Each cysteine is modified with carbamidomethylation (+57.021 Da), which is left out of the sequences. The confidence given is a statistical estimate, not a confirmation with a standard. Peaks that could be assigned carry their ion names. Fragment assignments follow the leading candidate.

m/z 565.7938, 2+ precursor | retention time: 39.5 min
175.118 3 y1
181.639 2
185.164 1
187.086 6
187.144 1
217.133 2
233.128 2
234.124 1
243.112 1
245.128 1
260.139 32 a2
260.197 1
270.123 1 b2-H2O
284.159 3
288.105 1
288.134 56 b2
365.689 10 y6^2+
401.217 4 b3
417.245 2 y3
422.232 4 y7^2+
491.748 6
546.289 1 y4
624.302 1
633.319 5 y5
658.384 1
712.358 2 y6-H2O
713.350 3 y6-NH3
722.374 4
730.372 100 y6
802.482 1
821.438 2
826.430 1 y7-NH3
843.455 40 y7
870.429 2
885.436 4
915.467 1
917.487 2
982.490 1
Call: TWLPSEIER
Match probability: 99%
PTMs: none | Molecular formula: C51H79N13O16 | Precursor mass error: -3.3 ppm | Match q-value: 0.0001 | From protein: Uncharacterized vacuolar membrane protein YNL115C (YNL115C, P53925) | Protein positions: 492-500 | Protein's organism: Saccharomyces cerevisiae | Neutral mass: 1129.573 Da | Residues the ladder does not order: T1-W2, I7-E8

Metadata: Material from Saccharomyces cerevisiae was analysed. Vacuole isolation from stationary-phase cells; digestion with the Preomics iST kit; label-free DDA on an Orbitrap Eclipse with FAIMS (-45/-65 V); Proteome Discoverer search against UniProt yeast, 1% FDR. Peptides were produced with trypsin as the protease. For these measurements the instrument was Orbitrap Eclipse and fragmentation was done by HCD.